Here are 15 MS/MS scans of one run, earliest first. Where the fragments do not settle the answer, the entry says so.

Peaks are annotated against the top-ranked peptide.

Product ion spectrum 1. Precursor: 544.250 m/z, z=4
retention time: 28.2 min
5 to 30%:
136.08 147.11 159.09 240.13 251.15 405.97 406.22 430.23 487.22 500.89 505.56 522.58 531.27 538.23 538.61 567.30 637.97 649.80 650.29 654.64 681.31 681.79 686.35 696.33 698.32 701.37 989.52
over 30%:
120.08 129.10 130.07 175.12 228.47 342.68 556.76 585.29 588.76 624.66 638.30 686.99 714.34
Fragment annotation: 175.12 (y1 +R), 342.68 (y5(2+)), 538.23 (y8(2+) +M[+15.9949]ED), 588.76 (y9(2+) +T), 681.79 (y10(2+) +W), 487.22 (y11(3+) +P), 585.29 (b5), 714.34 (b6 +E), 556.76 (y9-CH4SO(2+)), 649.80 (y10-CH4SO(2+)), 567.30 (b5-H2O), 696.33 (b6-H2O), 686.35 (a6), 159.09 (W immonium), 650.29 (y10-CH4SO(2+)+i)
Possible identities:
1. LERGEEPWTM[+15.9949]EDERHSR as its M+1 isotope, probability 90%
Protein: Zinc finger protein 432 (ZNF432, O94892); Observed mass: 2172.971 Da (M+1 peak)

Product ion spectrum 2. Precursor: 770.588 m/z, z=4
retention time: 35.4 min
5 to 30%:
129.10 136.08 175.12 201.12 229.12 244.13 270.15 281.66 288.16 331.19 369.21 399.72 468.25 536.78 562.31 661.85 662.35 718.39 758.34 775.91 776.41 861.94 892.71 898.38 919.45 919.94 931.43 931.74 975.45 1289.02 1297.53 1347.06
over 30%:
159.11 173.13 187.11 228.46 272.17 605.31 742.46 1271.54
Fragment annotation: 175.12 (y1 +R), 562.31 (y5), 281.66 (y5(2+)), 331.19 (y6(2+) +V), 399.72 (y7(2+) +H), 468.25 (y8(2+) +H), 536.78 (y9(2+) +H), 605.31 (y10(2+) +H), 661.85 (y11(2+) +L), 718.39 (y12(2+) +L), 775.91 (y13(2+) +D), 861.94 (y15(2+) +GD), 919.45 (y16(2+) +D), 1297.53 (y22(2+)), 1347.06 (y23(2+) +V), 898.38 (y23(3+)), 187.11 (b2 +SV), 288.16 (b3 +T), 975.45 (y17-NH3(2+)), 1289.02 (y22-NH3(2+)), 270.15 (b3-H2O), 369.21 (b4-H2O), 159.11 (a2), 173.13 (internal-VT-CO), 201.12 (internal-VT), 229.12 (internal-VE), 244.13 (internal-VSG), 662.35 (y11(2+)+i), 776.41 (y13(2+)+i)
Possible identities:
1. SVTVVEDDEDEDGDDLLHHHHVSGSRR plus an aluminium ion in place of three protons (+23.958 Da), site not determined, probability 90%
Protein: Isoform C of Prelamin-A/C (LMNA, P02545-2); Observed mass: 3078.323 Da

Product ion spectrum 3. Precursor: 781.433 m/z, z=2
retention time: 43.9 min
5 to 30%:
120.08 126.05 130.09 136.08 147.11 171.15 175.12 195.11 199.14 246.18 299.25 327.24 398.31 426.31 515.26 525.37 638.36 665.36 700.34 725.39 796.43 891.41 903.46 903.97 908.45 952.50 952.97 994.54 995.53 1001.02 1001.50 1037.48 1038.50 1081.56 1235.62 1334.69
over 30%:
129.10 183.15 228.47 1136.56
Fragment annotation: 147.11 (y1 +K), 246.18 (y2 +V), 665.36 (y6), 908.45 (y8 +QN[+0.9840]), 1037.48 (y9 +E), 1136.56 (y10 +V), 1235.62 (y11 +V), 1334.69 (y12 +V), 327.24 (b3 +KVV), 426.31 (b4 +V), 525.37 (b5 +V), 129.10 (y1-H2O), 130.09 (y1-NH3), 891.41 (y8-NH3), 299.25 (a3), 398.31 (a4), 120.08 (F immonium)
Possible identities:
1. KVVVVEQN[+0.9840]GSFQVK, probability 98%
Protein: Zinc finger protein 740 (ZNF740, Q8NDX6); Observed mass: 1560.851 Da

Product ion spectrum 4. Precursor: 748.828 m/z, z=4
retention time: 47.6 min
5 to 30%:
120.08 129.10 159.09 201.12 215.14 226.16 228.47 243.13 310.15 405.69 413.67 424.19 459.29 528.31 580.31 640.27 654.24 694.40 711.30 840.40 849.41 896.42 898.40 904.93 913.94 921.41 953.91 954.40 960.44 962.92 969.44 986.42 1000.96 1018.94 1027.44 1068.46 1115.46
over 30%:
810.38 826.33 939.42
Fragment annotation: 459.29 (y4), 810.38 (y7 +PSS[+79.9663]), 405.69 (y7(2+)), 898.40 (y15(2+)), 962.92 (y16(2+) +E), 310.15 (b3 +TAH), 424.19 (b4 +N), 640.27 (b6 +SE), 711.30 (b7 +A), 826.33 (b8 +D), 413.67 (b8(2+)), 939.42 (b9 +L), 1068.46 (b10 +E), 1027.44 (b18(2+)), 129.10 (y1-H2O), 528.31 (y5-H3PO4), 849.41 (y15-H3PO4(2+)), 913.94 (y16-H3PO4(2+)), 953.91 (y16-H2O(2+)), 954.40 (y16-NH3(2+)), 921.41 (b9-H2O), 1018.94 (b18-NH3(2+)), 215.14 (internal-LE-CO), 226.16 (internal-PK), 243.13 (internal-LE), 120.08 (F immonium)
Possible identities:
1. TAHNSEADLEESFNEHELEPSS[+79.9663]PKSK, probability 85%
2. other, probability 15%
Protein: PHD finger protein 6 (PHF6, Q8IWS0); Observed mass: 2991.283 Da

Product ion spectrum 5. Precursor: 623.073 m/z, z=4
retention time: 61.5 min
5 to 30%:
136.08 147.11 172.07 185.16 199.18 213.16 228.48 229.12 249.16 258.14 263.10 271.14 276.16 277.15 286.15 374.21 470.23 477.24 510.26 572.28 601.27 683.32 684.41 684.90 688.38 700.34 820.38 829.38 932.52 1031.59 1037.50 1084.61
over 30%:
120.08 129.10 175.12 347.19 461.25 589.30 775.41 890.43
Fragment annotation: 147.11 (y1 +K), 1084.61 (y9), 684.41 (y12(2+) +ALV), 129.10 (y1-H2O)
Possible identities:
1. EQHPGSGEEAVALVEDLQKQPVK as its M+1 isotope, probability 30%
2. other, probability 70%
Observed mass: 2488.263 Da (M+1 peak)

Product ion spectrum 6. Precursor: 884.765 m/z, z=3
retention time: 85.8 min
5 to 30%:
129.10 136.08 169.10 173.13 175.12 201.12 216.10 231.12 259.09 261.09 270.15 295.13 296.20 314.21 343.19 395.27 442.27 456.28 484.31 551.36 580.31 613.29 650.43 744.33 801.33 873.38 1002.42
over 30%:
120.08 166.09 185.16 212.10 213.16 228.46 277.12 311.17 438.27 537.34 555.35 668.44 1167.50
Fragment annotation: 166.09 (y1 +F), 295.13 (y2 +E), 213.16 (b2 +IV), 314.21 (b3 +T), 484.31 (b5 +VA), 555.35 (b6 +A), 277.12 (y2-H2O), 296.20 (b3-H2O), 395.27 (b4-H2O), 537.34 (b6-H2O), 650.43 (b7-H2O), 185.16 (a2), 169.10 (internal-PA), 173.13 (internal-VT-CO), 201.12 (internal-VT), 212.10 (internal-NP), 216.10 (internal-SQ), 270.15 (internal-PAT), 311.17 (internal-PNV), 343.19 (internal-TVAA), 580.31 (internal-PATPNV), 613.29 (internal-PNVSTN), 120.08 (F immonium)
Possible identities:
1. IVTVAAISQDSNPATPNVSTNM[+15.9949]EEF as its M+1 isotope, probability 45%
2. IVTVAAISQDSNP[+15.9949]ATPNVSTNMEEF as its M+1 isotope, probability 35%
3. other, probability 20%
Localization is not certain.
Observed mass: 2651.273 Da (M+1 peak)

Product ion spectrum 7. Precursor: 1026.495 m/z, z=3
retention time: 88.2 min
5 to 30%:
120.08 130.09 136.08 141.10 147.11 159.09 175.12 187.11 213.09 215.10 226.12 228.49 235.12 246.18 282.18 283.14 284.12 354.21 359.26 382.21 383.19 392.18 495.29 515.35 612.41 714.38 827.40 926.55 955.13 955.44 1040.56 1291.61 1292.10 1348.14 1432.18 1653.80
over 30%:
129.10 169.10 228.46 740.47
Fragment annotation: 147.11 (y1 +K), 246.18 (y2 +V), 359.26 (y3 +L), 515.35 (y5 +GV), 740.47 (y7 +PQ), 926.55 (y8 +W), 1291.61 (y22(2+)), 1348.14 (y23(2+) +L), 1432.18 (y25(2+) +PA), 955.13 (y25(3+)), 215.10 (b2 +VD), 383.19 (b4 +PA), 129.10 (y1-H2O), 130.09 (y1-NH3), 187.11 (a2), 141.10 (internal-PA-CO), 169.10 (internal-PA), 213.09 (internal-DP), 226.12 (internal-PQ), 235.12 (internal-HP), 282.18 (internal-PAL), 283.14 (internal-S[-18.0106]NV), 284.12 (internal-DPA), 382.21 (internal-PQGV), 495.29 (internal-PQGVL), 159.09 (W immonium), 1292.10 (y22(2+)+i)
Possible identities:
1. VDPALCS[-18.0106]NVLQHPWTEECM[+15.9949]WPQGVLVK, probability 15%
2. VDPALCSNVLQHPWT[-18.0106]EECM[+15.9949]WPQGVLVK, probability 10%
3. VDPALCSNVLQHPWTE[-18.0106]ECM[+15.9949]WPQGVLVK, probability 5%
4. VDPALCSNVLQHPWTEE[-18.0106]CM[+15.9949]WPQGVLVK, probability 5%
5. other, probability 65%
Localization is not certain.
Observed mass: 3076.463 Da

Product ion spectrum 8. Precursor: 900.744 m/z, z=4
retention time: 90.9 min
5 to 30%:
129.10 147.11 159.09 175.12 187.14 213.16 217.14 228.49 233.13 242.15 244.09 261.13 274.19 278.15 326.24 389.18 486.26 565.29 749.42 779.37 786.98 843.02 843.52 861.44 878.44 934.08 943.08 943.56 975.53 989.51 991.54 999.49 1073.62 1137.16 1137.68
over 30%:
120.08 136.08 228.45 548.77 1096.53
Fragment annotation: 147.11 (y1 +K), 999.49 (y8), 1096.53 (y9 +P), 548.77 (y9(2+)), 213.16 (b2 +LV), 326.24 (b3 +L), 843.02 (b15(2+)), 943.08 (b17(2+) +LS), 1137.16 (b20(2+) +PYQ), 129.10 (y1-H2O), 934.08 (b17-H2O(2+)), 233.13 (internal-PY-CO), 261.13 (internal-PY), 389.18 (internal-PYQ), 120.08 (F immonium), 136.08 (Y immonium), 843.52 (b15(2+)+i)
Possible identities:
1. LVLVKPLGDRGYLFLLSPYQMVPPYEYQTAK as its M+1 isotope, probability 90%
Protein: Protein TASOR (TASOR, Q9UK61); Observed mass: 3598.947 Da (M+1 peak)

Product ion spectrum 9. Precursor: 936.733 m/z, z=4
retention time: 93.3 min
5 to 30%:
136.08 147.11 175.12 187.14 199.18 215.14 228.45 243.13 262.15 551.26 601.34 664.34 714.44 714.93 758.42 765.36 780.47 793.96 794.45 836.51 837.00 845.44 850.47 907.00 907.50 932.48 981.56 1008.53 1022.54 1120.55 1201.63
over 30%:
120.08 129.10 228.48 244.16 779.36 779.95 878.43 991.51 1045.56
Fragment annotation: 147.11 (y1 +K), 244.16 (y2 +P), 981.56 (b9), 129.10 (y1-H2O), 120.08 (F immonium)
Possible identities:
1. VKPDSEILVIENGTAFPFQVEVLDESDNITAQPK as its M+1 isotope, probability 45%
2. other, probability 55%
Observed mass: 3742.903 Da (M+1 peak)

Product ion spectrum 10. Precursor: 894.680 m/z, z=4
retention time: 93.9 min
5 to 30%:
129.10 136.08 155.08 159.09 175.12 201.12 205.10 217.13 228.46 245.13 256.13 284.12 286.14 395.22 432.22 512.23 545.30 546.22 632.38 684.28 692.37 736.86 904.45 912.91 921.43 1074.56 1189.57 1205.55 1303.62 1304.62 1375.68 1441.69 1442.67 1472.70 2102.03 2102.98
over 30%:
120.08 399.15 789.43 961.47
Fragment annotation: 175.12 (y1 +R), 432.22 (y3 +QE), 545.30 (y4 +L), 692.37 (y5 +F), 789.43 (y6 +P), 395.22 (y6(2+)), 904.45 (y7 +D), 961.47 (y8 +G), 1074.56 (y9 +L), 1189.57 (y10 +D), 1472.70 (y13 +PGE), 736.86 (y13(2+)), 205.10 (b2 +FG), 1441.69 (b12), 921.43 (b16(2+)), 2102.03 (b18 +LF), 912.91 (b16-NH3(2+)), 155.08 (internal-PG), 217.13 (internal-FP-CO), 245.13 (internal-FP), 284.12 (internal-PGE), 286.14 (internal-DLG), 399.15 (internal-PGED), 512.23 (internal-PGEDL), 120.08 (F immonium)
Possible identities:
1. FGETFAFENRLESQQGLFPGEDLGDPFLQER as its M+2 isotope, probability 90%
Protein: Zinc finger protein 70 (ZNF70, Q9UC06); Observed mass: 3574.691 Da (M+2 peak)

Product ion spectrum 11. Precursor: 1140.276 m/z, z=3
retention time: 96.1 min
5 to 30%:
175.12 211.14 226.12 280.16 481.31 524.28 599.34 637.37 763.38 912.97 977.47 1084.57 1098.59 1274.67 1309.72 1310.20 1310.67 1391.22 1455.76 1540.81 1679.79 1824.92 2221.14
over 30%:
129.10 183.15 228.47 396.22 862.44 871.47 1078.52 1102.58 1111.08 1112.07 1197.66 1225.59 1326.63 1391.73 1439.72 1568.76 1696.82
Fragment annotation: 175.12 (y1 +R), 763.38 (y6), 862.44 (y7 +V), 977.47 (y8 +D), 1078.52 (y9 +T), 1225.59 (y10 +F), 1326.63 (y11 +T), 1439.72 (y12 +I), 1568.76 (y13 +E), 1696.82 (y14 +Q), 1824.92 (y15 +K), 912.97 (y15(2+)), 2221.14 (y19), 1111.08 (y19(2+)), 1391.22 (y24(2+)), 211.14 (b2 +LP), 396.22 (b4 +QG), 637.37 (b6 +LQ), 871.47 (b8 +YA), 1098.59 (b10 +LN), 1197.66 (b11 +V), 1679.79 (y14-NH3), 1102.58 (y19-NH3(2+)), 183.15 (a2), 226.12 (internal-PQ), 1391.73 (y24(2+)+i)
Possible identities:
1. LPQGLQYALNVPISVKQEITFTDVSEQLMR as its M+1 isotope, probability 95%
Protein: Zinc finger protein 148 (ZNF148, Q9UQR1); Observed mass: 3417.806 Da (M+1 peak)

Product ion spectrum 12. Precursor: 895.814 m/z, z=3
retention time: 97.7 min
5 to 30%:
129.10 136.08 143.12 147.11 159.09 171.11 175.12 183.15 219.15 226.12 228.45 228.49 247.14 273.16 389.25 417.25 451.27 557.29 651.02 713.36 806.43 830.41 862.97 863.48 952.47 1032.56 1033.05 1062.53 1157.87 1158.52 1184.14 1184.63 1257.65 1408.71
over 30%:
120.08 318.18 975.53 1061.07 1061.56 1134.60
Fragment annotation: 175.12 (y1 +R), 451.27 (y3 +IY), 713.36 (y5 +FD), 806.43 (y14(2+)), 862.97 (y15(2+) +L), 975.53 (y17(2+) +PQ), 1032.56 (y18(2+) +N), 1061.07 (y19(2+) +G), 1134.60 (y20(2+) +F), 1184.14 (y21(2+) +V), 1257.65 (y22(2+) +F), 171.11 (b2 +GI), 318.18 (b3 +F), 417.25 (b4 +V), 1408.71 (y12-NH3), 143.12 (a2), 389.25 (a4), 219.15 (internal-FV-CO), 226.12 (internal-PQ), 247.14 (internal-FV), 120.08 (F immonium), 136.08 (Y immonium)
Possible identities:
1. GIFVFGNPQLSVIALGSRDFDIYR as its M+1 isotope, probability 90%
Protein: Sphingosine-1-phosphate lyase 1 (SGPL1, O95470); Observed mass: 2684.420 Da (M+1 peak)

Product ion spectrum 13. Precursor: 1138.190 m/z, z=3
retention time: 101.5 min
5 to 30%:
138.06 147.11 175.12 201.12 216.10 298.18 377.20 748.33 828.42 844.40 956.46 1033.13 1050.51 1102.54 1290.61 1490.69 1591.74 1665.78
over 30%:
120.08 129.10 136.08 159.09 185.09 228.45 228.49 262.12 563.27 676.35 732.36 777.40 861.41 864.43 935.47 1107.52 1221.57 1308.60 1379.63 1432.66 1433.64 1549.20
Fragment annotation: 147.11 (y1 +K), 377.20 (y3 +ET), 563.27 (y5 +GE), 676.35 (y6 +L), 777.40 (y7 +T), 864.43 (y8 +S), 935.47 (y9 +A), 1050.51 (y10 +D), 1107.52 (y11 +G), 1221.57 (y12 +N), 1308.60 (y13 +S), 1379.63 (y14 +A), 1665.78 (y17 +GTQ), 262.12 (b2 +FN), 732.36 (b6), 1102.54 (b9 +LQE), 129.10 (y1-H2O), 828.42 (b7-NH3), 956.46 (b8-NH3), 120.08 (F immonium), 159.09 (W immonium)
Possible identities:
1. FNLEEVLQEWEAEQGTQASNGDASTLGEETK as its M+2 isotope, probability 98%
Protein: REST corepressor 3 (RCOR3, Q9P2K3); Observed mass: 3411.548 Da (M+2 peak)

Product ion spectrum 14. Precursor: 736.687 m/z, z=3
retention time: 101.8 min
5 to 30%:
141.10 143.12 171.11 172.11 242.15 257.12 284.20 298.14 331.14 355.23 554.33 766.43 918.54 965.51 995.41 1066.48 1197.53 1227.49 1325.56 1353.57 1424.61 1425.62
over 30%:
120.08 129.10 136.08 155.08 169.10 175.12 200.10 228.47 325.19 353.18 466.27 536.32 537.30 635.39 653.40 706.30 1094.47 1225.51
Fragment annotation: no assignments
Possible identities: unidentified
Observed mass: 2207.039 Da

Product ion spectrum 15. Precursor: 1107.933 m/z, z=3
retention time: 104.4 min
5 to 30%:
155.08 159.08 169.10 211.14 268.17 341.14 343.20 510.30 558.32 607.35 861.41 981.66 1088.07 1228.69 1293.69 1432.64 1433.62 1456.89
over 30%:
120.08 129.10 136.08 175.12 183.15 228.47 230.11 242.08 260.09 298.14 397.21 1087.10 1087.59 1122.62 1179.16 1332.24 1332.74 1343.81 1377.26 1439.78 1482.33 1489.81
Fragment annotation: 175.12 (y1 +R), 1343.81 (y11), 1456.89 (y12 +I), 1087.10 (y21(2+)), 1122.62 (y22(2+) +A), 1179.16 (y23(2+) +L), 1228.69 (y24(2+) +V), 1377.26 (y27(2+) +PAE), 1482.33 (y29(2+) +PL), 260.09 (b3 +DGS), 242.08 (b3-H2O), 341.14 (b4-H2O), 169.10 (internal-PA), 183.15 (internal-PL-CO), 211.14 (internal-PL), 298.14 (internal-PAE), 397.21 (internal-PAEV), 510.30 (internal-PAEVL), 607.35 (internal-PLPAEV), 120.08 (F immonium)
Possible identities:
1. DGSVPLPAEVLAGGCAGGSQVIFTNPLEIVK[+14.0157]IR, probability 20%
2. DGSVPLPAEVLAGGCAGGSQVIFTNPLE[+14.0157]IVKIR, probability 15%
3. other, probability 65%
Localization is not certain.
Observed mass: 3320.777 Da

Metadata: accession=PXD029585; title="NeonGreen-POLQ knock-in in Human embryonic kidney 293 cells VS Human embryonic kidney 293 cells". The origin of the sample is Homo sapiens. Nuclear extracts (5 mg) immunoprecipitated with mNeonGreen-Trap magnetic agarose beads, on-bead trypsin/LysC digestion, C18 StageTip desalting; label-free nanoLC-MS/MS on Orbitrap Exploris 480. Recorded for this sample: strain: HEK-293T; material: nuclear extract; extract: mNeonGreen-Trap immunoprecipitation. The proteins had been digested by trypsin. Run on Orbitrap Exploris 480, fragmented with HCD.